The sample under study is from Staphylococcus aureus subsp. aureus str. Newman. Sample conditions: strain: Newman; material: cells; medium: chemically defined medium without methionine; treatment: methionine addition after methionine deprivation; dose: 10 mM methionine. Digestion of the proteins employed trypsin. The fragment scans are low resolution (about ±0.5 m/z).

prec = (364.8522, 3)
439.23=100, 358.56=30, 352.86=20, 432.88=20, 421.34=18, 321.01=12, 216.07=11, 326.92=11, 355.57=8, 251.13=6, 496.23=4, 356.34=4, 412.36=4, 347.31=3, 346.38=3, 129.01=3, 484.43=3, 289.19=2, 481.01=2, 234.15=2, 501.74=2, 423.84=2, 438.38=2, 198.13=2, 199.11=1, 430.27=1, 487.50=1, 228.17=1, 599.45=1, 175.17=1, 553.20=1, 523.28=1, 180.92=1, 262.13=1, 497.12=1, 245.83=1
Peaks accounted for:
- y7(2+), 439.23
- b2, 216.07
- y5(2+), 326.92
- y8(2+), 496.23
- y2, 289.19
Assignment: TNPKEYANR (0.99)
Modifications: none
Theoretical neutral mass: 1091.5360 Da
Bond coverage: 4 of 8
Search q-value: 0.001
From protein: Uncharacterized protein (NWMN_1645, A0A0H3K8U0)
Protein positions: 69-77
Organism: Staphylococcus aureus